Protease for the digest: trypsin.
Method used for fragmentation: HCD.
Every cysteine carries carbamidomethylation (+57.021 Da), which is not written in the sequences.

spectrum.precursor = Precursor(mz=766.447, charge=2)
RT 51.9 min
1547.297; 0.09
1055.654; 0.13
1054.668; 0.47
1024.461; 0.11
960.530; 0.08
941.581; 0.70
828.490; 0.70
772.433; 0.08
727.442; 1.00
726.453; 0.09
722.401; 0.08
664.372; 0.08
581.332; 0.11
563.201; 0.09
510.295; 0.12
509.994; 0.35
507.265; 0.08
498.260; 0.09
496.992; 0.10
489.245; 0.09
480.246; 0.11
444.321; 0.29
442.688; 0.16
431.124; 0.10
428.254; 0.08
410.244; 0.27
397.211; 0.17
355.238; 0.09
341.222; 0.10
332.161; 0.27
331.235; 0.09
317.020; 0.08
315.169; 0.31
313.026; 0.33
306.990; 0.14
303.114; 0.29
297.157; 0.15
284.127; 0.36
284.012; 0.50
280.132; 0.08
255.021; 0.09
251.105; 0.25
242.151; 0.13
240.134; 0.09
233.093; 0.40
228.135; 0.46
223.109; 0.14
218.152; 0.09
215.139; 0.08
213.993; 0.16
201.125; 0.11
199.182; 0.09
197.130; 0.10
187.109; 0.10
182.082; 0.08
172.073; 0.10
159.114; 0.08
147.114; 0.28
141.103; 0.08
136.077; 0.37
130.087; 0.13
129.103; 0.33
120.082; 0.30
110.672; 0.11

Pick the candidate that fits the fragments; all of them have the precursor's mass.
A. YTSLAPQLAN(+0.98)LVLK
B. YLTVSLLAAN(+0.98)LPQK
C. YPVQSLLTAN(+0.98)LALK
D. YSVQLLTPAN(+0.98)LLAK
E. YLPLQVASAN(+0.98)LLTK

It's D: YSVQLLTPAN(+0.98)LLAK. Ion matches (b and y): 1 for A, 2 for B, 3 for C, 9 for D and 1 for E.

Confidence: 99%
What each peak is:
129.10 y1-H2O
130.09 y1-NH3
136.08 immonium Y
147.11 y1
159.11 SV-CO internal
187.11 SV internal
197.13 LT-H2O internal
201.13 y2-NH3
215.14 LT internal
218.15 y2
223.11 a2
228.14 VQ internal
233.09 b2-H2O
242.15 QL internal
251.11 b2
284.13 PAN(+0.98) internal
297.16 SVQ-H2O internal
315.17 SVQ internal
331.24 y3
332.16 b3-H2O
341.22 VQL internal
355.24 QLL internal
397.21 PAN(+0.98)L internal
428.25 SVQL internal
444.32 y4
510.30 PAN(+0.98)LL internal
581.33 PAN(+0.98)LLA internal
727.44 y7
828.49 y8
941.58 y9
1054.67 y10